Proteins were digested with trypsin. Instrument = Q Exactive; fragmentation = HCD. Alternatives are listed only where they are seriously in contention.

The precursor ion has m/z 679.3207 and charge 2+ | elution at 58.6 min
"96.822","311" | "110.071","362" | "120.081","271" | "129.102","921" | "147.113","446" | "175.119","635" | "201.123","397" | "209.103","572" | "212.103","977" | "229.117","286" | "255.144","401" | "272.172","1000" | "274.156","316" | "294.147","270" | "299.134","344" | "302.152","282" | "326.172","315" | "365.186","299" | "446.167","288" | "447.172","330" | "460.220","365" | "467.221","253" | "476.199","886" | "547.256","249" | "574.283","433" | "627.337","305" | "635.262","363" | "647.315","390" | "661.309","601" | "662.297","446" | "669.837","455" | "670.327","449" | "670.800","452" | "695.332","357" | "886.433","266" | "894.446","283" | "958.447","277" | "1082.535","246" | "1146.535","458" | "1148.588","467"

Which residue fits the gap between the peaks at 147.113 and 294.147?
Peak-to-peak difference 147.034; matches methionine (M) with oxidation, residue mass 147.035.

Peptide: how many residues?
It contains 12 residues.

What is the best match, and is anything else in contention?
PNSTTETYVAM(+15.99)K
P(correct): 0.99
Other contenders: none

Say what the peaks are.
147.113	y(1)
294.147	y(2)
365.186	y(3)
958.447	y(8)
1146.535	y(10)
212.103	b(2)
299.134	b(3)
129.102	y(1)-H2O
1082.535	y(10)-CH4SO
647.315	precursor-CH4SO²⁺
670.800	precursor-NH3²⁺

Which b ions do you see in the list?
b2 and b3.

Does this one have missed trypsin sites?
Zero.

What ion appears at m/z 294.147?
For m/z 294.147, the assignment is y(2): the last 2 residues (MK), charge 1+.